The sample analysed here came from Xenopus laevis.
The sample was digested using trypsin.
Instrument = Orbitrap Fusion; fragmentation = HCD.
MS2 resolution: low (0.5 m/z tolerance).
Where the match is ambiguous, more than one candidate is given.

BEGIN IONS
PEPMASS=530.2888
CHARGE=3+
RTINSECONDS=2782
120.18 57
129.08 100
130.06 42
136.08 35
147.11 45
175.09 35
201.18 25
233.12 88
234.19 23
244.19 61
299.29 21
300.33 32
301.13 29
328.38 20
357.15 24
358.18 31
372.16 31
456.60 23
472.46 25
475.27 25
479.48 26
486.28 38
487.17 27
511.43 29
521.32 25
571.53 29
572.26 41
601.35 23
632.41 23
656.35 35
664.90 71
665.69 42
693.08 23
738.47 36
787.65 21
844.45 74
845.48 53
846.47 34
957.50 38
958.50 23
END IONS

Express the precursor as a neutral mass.
It is 1587.845 Da, since (m/z − 1.00728) × 3 gives that value.

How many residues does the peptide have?
15 residues long.

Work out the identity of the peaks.
m/z 147.11: y1
m/z 244.19: y2
m/z 358.18: y3
m/z 486.28: y4
m/z 656.35: y6
m/z 844.45: y8
m/z 957.50: y9
m/z 479.48: y9++
m/z 572.26: y11++
m/z 664.90: y13++
m/z 738.47: y14++
m/z 632.41: b6
m/z 129.08: y1-H2O
m/z 233.12: a2
m/z 120.18: F immonium
m/z 958.50: y9 13C

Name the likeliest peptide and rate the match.
1) LFGENALGMAVKNPK (0.99)